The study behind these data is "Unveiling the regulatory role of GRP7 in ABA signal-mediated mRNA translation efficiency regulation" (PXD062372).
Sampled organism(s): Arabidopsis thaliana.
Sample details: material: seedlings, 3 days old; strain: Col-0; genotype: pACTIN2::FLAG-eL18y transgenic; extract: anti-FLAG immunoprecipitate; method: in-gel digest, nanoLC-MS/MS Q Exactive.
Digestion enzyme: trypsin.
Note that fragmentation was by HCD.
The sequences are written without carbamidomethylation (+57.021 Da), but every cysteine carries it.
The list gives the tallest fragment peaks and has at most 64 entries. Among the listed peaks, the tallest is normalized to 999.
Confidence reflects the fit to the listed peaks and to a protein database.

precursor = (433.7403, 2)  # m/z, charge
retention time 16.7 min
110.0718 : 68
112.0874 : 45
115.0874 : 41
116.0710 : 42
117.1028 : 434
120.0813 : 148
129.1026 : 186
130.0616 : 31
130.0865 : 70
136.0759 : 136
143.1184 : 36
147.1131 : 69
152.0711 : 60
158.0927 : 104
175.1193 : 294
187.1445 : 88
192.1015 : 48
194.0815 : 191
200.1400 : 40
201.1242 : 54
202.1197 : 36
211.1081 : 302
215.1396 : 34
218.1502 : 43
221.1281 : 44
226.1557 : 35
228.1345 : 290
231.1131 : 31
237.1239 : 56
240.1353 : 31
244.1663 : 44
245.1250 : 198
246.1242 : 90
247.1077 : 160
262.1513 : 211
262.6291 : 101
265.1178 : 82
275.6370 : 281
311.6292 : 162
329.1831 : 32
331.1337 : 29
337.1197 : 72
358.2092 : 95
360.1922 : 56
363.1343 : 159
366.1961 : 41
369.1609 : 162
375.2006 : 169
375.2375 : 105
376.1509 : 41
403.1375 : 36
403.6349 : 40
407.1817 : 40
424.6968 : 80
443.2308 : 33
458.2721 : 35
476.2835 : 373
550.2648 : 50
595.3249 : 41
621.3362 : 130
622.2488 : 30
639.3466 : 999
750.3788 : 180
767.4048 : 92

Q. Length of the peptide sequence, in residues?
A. Residue count: 7.

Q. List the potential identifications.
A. VQYTLSR
P(correct): 99%
Other candidates: n/a

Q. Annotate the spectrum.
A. imm. R-17 (112.09) | imm. Y (136.08) | y1-17 (158.09) | y1 (175.12) | internal TL-28 (187.14) | a2 (200.14) | internal LS (201.12) | b2-17 (211.11) | internal TL (215.14) | b2 (228.13) | internal YT-28 (237.12) | y2-17 (245.13) | internal YT-18 (247.11) | y2 (262.15) | internal YT (265.12) | y3-17 (358.21) | y6-18^2 (375.20) | y3 (375.24) | y4-18 (458.27) | y4 (476.28) | y5-18 (621.34) | y5 (639.35) | y6-17 (750.38) | y6 (767.40)

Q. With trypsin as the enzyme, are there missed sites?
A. None were missed.

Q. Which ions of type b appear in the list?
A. b2.